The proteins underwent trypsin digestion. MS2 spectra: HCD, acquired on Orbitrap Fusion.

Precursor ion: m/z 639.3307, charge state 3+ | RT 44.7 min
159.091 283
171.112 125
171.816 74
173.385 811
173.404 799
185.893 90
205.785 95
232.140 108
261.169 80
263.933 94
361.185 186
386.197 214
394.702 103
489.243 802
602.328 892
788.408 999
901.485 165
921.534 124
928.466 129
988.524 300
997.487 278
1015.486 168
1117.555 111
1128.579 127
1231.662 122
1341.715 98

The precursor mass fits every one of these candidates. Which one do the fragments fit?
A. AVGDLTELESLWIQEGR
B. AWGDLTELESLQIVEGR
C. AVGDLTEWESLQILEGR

(A)
Matched b and y ions stand at 13 for A, 3 for B and 3 for C.

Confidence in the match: 0.99
Peak annotations:
232.140	y2
361.185	y3
489.243	y4
602.328	y5
788.408	y6
394.702	y6++
901.485	y7
988.524	y8
1117.555	y9
171.112	b2
928.466	b9
1015.486	b10
1128.579	b11
386.197	y6-NH3++
997.487	b10-H2O
159.091	Imm-W